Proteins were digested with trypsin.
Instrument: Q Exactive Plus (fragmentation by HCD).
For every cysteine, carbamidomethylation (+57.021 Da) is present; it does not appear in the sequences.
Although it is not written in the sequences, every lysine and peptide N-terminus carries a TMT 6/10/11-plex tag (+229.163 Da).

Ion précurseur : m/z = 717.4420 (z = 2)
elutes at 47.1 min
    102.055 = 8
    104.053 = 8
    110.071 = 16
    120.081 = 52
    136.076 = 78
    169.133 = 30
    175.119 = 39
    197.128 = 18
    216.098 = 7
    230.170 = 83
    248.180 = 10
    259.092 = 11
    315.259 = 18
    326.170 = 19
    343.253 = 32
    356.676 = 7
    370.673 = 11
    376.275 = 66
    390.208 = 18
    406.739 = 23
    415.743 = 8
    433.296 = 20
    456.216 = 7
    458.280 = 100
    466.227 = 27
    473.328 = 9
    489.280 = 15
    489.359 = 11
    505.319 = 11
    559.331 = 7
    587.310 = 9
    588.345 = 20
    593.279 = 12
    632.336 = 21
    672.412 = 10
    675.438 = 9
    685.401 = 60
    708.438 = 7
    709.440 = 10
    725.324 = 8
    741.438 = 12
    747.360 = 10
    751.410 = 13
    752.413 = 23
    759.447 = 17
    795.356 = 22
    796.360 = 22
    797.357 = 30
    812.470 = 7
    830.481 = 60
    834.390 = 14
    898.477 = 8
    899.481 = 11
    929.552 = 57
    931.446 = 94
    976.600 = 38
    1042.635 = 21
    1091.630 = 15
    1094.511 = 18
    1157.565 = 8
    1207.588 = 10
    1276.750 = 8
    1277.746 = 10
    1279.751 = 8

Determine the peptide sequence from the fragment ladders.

Converting the precursor at m/z 717.4420 (2+) to neutral mass gives 1432.869 Da.

y series, C-terminal end first, starting from the mass of water plus a proton (19.018):
y1 376.275: +357.257 = K(+229.16)
y2 489.359: +113.084 = L/I
y3 675.438: +186.079 = W
y? 976.600: +301.162 = a gap of unknown composition
y? 1091.630: +115.030 = a gap consistent with D
From: last y ion; to: whole peptide (MH+); difference: 342.25 = L/I with the terminal +229.16

b series read N-terminus first; origin at a proton (1.007):
b1 343.253: +342.246 = L/I with the terminal +229.16
b2 458.280: +115.027 = a gap consistent with D
b3 559.331: +101.051 = T
b5 759.447: +200.116 = a gap that fits L/I + S, or T + V (order open)
Whole peptide (MH+, less water) minus the last b ion: 656.42 = a gap of unknown composition

Combined: L[115.027]T[200.116]WLK. These steps give only the mass of each gap. L stands for leucine or isoleucine, which have the same mass.

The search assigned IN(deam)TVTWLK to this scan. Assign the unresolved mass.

N(deam) accounts for the 115.027 gap (calc. 115.027).
VT accounts for the 200.116 gap (calc. 200.116).
The peptide's calculated mass is 1432.870 Da.

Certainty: very high
Peak assignments: 230.170 = cleaved tag, 315.259 = a1, 343.253 = b1, 376.275 = y1, 458.280 = b2, 489.359 = y2, 559.331 = b3, 675.438 = y3, 708.438 = precursor-H2O++, 741.438 = b5-H2O, 759.447 = b5, 976.600 = y6, 1091.630 = y7